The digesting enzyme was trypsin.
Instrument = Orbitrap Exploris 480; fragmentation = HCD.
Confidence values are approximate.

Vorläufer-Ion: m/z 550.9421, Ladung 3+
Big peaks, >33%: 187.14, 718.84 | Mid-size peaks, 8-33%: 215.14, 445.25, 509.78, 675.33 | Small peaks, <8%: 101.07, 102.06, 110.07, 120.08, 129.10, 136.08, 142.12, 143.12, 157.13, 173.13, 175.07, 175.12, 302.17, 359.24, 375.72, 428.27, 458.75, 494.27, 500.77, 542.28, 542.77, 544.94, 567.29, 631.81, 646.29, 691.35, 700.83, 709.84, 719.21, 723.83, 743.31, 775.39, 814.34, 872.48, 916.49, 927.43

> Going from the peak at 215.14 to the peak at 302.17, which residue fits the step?
Here the gap is 87.03, a match for serine (S) with its residue mass of 87.03.

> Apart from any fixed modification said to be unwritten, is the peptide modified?
No modifications to list.

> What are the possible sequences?
TISSEDEPFNLRSR (confidence 0.99)

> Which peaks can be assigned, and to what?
{"718.84": "y12++", "187.14": "a2", "509.78": "y8++", "215.14": "b2", "675.33": "y11++", "445.25": "y7++", "567.29": "y9++", "175.12": "y1", "631.81": "y10++", "709.84": "y12-H2O++", "872.48": "y7-NH3", "102.06": "imm. E", "500.77": "y8-H2O++", "544.94": "parent-H2O+++", "120.08": "imm. F", "175.07": "internal SS", "302.17": "b3"}

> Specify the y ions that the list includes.
y1, y7, y8, y9, y10, y11 and y12.